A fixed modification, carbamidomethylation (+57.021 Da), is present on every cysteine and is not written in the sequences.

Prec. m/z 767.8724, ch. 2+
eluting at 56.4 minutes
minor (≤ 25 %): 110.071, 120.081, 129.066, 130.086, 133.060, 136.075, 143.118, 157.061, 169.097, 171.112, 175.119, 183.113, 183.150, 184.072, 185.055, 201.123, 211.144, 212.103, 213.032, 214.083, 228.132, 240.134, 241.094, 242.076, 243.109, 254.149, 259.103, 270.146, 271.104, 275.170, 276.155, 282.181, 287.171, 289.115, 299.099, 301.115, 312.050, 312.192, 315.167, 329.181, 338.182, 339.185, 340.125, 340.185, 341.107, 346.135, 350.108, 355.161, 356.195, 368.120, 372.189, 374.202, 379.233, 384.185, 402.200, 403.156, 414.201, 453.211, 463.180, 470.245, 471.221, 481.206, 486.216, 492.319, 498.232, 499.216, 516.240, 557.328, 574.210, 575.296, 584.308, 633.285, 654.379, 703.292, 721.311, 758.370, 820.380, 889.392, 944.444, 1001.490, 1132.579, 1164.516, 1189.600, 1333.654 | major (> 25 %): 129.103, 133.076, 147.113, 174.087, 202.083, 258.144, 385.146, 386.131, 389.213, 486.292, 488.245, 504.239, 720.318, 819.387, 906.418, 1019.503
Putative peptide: NSGSGIISVSEDNQK (high)
Mods: none; Calculated mass: 1533.7271 Da; Error: +2.1 ppm; Bonds covered: 13 of 14; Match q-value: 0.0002; Stretches of unproven order: N1-S2
Identified fragments:
147.11: y1 +K
275.17: y2 +Q
389.21: y3 +N
504.24: y4 +D
633.29: y5 +E
720.32: y6 +S
819.39: y7 +V
906.42: y8 +S
1019.50: y9 +I
1132.58: y10 +I
1189.60: y11 +G
1333.65: y13 +GS
202.08: b2 +NS
259.10: b3 +G
346.14: b4 +S
403.16: b5 +G
516.24: b6 +I
129.10: y1-H2O
130.09: y1-NH3
258.14: y2-NH3
372.19: y3-NH3
703.29: y6-NH3
889.39: y8-NH3
1001.49: y9-H2O
184.07: b2-H2O
185.06: b2-NH3
241.09: b3-H2O
242.08: b3-NH3
385.15: b5-H2O
386.13: b5-NH3
498.23: b6-H2O
499.22: b6-NH3
174.09: a2
488.25: a6
143.12: int GI-CO
171.11: int GI
183.11: int IS-H2O
201.12: int IS
243.11: int NQ
289.12: int SGSG
315.17: int GSGI

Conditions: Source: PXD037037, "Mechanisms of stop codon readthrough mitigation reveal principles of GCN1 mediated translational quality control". The study covers Caenorhabditis elegans and Homo sapiens. Proteins were cut into peptides with trypsin. Instrument and fragmentation method: Q Exactive HF, HCD.